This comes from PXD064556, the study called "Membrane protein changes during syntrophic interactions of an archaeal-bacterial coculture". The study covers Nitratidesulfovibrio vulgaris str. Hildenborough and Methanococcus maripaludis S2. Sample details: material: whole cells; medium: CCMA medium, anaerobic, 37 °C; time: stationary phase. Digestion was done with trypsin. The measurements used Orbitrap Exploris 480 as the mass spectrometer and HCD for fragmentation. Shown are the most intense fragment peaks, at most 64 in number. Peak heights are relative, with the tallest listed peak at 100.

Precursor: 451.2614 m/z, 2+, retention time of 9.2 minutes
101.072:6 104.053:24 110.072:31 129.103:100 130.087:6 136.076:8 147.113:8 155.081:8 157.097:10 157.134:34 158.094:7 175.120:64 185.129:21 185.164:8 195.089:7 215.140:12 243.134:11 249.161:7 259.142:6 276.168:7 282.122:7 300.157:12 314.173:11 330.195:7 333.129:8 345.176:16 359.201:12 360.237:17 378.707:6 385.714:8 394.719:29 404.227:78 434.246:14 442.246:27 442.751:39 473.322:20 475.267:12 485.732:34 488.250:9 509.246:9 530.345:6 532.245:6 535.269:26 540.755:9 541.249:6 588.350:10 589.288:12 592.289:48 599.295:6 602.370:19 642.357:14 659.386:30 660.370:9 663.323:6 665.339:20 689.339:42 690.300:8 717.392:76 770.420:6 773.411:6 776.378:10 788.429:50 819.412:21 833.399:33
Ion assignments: 147.113 is y1 +K, 360.237 is y3 +GR, 473.322 is y4 +I, 602.370 is y5 +E, 717.392 is y6 +D, 359.201 is y6++, 788.429 is y7 +A, 394.719 is y7++, 185.129 is b2 +LA, 300.157 is b3 +D, 129.103 is y1-H2O, 130.087 is y1-NH3, 770.420 is y7-H2O, 385.714 is y7-H2O++, 157.134 is a2, 442.751 is precursor-NH3++
Proposed sequence: LADEIGRK
Probability correct: 99%
Monoisotopic mass: 900.5029 Da
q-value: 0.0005
Source protein: ABC transporter, ATP-binding protein (DVU_3052, Q726Q4)
Protein positions: 258-265
Taxon: Nitratidesulfovibrio vulgaris
Residues whose order the peaks leave open: G6-R7
Further peaks fit a co-eluting peptide: GVVQHGSPGMGATR (3+), giving 157.097 is b2, 175.120 is y1, 276.168 is y2, 404.227 is y4, 535.269 is y5, 592.289 is y6, 665.339 is b7, 689.339 is y7, 776.378 is y8, 819.412 is b9, 833.399 is y9